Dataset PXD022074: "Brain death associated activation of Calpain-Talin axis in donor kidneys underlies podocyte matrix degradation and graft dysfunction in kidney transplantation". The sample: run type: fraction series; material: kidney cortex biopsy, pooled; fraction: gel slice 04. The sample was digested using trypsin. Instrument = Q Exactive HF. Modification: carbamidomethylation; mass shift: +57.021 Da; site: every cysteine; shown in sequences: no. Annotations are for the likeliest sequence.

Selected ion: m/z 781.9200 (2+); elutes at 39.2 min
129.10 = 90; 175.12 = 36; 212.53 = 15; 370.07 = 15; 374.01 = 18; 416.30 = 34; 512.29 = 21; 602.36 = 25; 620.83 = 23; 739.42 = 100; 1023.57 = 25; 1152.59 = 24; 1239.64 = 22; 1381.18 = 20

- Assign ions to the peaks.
  175.12 = y1 +R | 416.30 = y3 +KI | 602.36 = y5 +AD | 739.42 = y6 +H | 1023.57 = y9 +GNI | 512.29 = y9^2 | 1152.59 = y10 +E | 1239.64 = y11 +S

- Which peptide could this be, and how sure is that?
  [Gln->pyro-Glu]-QLVSEGNIHADKIR
How sure: 99%

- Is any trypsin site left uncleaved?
  1 left uncut: after K12.